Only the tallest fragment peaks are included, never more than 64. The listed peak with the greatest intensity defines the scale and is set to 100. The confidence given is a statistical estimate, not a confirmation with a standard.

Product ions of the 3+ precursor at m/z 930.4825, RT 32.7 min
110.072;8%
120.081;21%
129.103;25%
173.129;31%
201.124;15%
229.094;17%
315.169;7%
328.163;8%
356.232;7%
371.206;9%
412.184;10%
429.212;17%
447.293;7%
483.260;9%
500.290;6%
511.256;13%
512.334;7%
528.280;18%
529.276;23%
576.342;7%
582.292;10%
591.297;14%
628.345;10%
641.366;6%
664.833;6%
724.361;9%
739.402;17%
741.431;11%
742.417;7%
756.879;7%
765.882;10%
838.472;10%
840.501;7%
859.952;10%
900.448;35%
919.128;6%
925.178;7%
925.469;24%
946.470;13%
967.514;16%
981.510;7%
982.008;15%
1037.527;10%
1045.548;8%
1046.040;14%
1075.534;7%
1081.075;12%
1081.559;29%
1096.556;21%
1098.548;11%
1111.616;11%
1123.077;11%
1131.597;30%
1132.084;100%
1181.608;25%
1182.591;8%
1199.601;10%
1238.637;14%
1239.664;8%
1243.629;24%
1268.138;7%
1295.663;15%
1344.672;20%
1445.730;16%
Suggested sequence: SLNNVTAQLMAYDEKGDVVLVSAHSK
Confidence: probable
Molecular formula: C120H197N33O41S; Calculated monoisotopic mass: 2788.4065 Da; Backbone bonds with an ion: 12 of 25; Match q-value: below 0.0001; From protein: Large ribosomal subunit protein uL18 (rpl18, Q6LXD4); Stretches of unproven order: S1-L2, T6-A7, L9-K15, G16-V18, S22-A23, H24-K26
Peak labels:
y3: 371.206
y5: 529.276
y6: 628.345
y7: 741.431
y8: 840.501
y11: 1111.616
y18++: 981.510
y19++: 1045.548
b2: 201.124
b3: 315.169
b4: 429.212
b5: 528.280
b20++: 1081.559
y1-H2O: 129.103
y21-NH3++: 1123.077
b4-NH3: 412.184
b5-NH3: 511.256
a2: 173.129
a5: 500.290
NNV internal: 328.163
imm. H: 110.072
y18++ 13C: 982.008

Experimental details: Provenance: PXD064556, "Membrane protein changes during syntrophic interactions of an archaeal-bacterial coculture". The study's record names Nitratidesulfovibrio vulgaris str. Hildenborough and Methanococcus maripaludis S2. Sample details: material: whole cells; medium: CCMA medium, anaerobic, 37 °C; time: stationary phase. The digestion used trypsin. Mass spectrometer: Orbitrap Exploris 480. Fragmentation method: HCD.